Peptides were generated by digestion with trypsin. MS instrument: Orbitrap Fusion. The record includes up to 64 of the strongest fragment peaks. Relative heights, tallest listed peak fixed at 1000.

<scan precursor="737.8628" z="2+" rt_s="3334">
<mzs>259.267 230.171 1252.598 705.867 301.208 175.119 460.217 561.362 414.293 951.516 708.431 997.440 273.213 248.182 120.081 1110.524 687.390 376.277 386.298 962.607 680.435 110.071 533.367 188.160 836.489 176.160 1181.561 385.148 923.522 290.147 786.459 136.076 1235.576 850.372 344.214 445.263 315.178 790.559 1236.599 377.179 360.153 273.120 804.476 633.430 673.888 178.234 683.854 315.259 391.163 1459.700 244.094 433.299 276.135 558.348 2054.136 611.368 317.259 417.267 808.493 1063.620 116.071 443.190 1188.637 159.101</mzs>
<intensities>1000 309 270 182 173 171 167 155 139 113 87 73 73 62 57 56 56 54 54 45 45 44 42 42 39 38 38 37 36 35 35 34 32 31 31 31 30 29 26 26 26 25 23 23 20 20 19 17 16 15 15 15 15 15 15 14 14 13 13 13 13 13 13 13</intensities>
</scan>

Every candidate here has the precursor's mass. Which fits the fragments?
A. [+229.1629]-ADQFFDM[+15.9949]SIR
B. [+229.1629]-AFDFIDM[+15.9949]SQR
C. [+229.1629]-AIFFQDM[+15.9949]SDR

Candidate C, [+229.1629]-AIFFQDM[+15.9949]SDR.

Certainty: 99%
Peak assignments: {"175.119": "y1", "290.147": "y2", "377.179": "y3", "301.208": "b1", "414.293": "b2", "561.362": "b3", "708.431": "b4", "836.489": "b5", "951.516": "b6", "273.120": "y2-17", "360.153": "y3-17", "460.217": "y4-64", "850.372": "y7-64", "997.440": "y8-64", "1110.524": "y9-64", "273.213": "a1", "386.298": "a2", "533.367": "a3", "680.435": "a4", "808.493": "a5", "923.522": "a6", "705.867": "p-64^2", "391.163": "int. FQD", "120.081": "imm(F)", "230.171": "tag ion"}